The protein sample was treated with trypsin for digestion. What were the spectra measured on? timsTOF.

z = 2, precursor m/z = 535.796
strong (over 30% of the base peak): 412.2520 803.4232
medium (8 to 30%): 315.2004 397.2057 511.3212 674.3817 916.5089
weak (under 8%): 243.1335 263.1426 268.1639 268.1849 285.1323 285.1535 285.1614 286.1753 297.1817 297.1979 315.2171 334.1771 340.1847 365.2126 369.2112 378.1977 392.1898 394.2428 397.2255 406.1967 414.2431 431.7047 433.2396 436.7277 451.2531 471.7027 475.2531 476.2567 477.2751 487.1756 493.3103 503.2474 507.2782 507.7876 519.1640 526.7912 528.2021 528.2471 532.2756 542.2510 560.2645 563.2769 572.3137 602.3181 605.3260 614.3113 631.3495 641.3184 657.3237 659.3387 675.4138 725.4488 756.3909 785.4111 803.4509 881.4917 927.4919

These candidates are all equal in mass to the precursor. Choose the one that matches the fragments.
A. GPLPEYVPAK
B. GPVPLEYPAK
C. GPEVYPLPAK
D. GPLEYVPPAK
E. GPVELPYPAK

D.

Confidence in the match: confident, 99%
Peak annotations: 412.2520 y4, 803.4232 y7, 674.3817 y6, 916.5089 y8, 511.3212 y5, 315.2004 y3, 397.2057 b4, 785.4111 y7-H2O, 394.2428 y4-H2O, 503.2474 PLEY internal, 532.2756 a5, 659.3387 b6, 406.1967 LEY internal, 369.2112 a4, 560.2645 b5, 268.1639 b3, 243.1335 LE internal, 340.1847 PLE internal, 526.7912 precursor-H2O++, 602.3181 PLEYV internal, 507.2782 y9++, 756.3909 b7, 641.3184 b6-H2O